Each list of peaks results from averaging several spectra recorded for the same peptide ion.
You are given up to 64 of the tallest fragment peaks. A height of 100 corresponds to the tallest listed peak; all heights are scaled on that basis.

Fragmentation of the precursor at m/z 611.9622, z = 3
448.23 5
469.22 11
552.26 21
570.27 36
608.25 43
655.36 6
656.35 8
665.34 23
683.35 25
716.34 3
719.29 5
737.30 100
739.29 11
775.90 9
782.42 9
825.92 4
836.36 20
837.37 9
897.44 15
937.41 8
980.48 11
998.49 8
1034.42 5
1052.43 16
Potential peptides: {"PLEETIVDTVEC(cam)C(cam)LR": 0.99}
Chemical formula: C76H128N20O28S2
Theoretical neutral mass: 1832.8648 Da
Share of listed intensity explained: 92%
Bonds covered: 9 of 14
Residues the ladder does not order: P1-E4, C13-R15
Matched peaks: 448.23 y3, 608.25 y4, 737.30 y5, 836.36 y6, 937.41 y7, 1052.43 y8, 469.22 b4, 570.27 b5, 683.35 b6, 782.42 b7, 897.44 b8, 998.49 b9, 719.29 y5-H2O, 1034.42 y8-H2O, 552.26 b5-H2O, 665.34 b6-H2O, 980.48 b9-H2O, 655.36 a6, 837.37 y6 isotope

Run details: Species sampled: Zea mays. Fragment ions were generated by CID.